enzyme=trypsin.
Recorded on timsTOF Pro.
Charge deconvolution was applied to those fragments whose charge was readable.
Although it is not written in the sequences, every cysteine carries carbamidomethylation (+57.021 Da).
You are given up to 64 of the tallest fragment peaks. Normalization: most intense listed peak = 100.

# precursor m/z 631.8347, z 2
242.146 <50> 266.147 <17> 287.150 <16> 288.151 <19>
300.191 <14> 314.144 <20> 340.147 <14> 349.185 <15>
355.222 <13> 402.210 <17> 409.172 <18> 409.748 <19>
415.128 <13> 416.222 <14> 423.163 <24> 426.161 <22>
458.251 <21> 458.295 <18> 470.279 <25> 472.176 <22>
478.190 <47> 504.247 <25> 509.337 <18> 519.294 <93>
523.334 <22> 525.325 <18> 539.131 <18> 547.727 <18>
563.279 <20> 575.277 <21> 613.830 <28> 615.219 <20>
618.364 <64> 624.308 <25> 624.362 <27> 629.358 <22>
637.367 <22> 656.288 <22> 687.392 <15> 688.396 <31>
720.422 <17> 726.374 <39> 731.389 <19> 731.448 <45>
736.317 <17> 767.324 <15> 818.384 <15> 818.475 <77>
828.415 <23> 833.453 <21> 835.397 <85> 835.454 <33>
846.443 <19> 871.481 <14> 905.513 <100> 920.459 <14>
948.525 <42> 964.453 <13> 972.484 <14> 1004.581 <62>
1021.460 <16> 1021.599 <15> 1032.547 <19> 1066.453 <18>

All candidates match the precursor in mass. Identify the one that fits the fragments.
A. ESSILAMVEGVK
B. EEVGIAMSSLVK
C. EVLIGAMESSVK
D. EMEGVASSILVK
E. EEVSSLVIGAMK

Result: E, EEVSSLVIGAMK. Counting the matched b and y ions gives 0 for A, 2 for B, 0 for C, 0 for D and 8 for E.

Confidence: firm, 99%
Peak annotations: 300.19 = SLV internal; 340.15 = b3-H2O; 349.19 = y3; 409.75 = y8++; 519.29 = y5; 618.36 = y6; 726.37 = b7-H2O; 731.45 = y7; 818.48 = y8; 905.51 = y9; 1004.58 = y10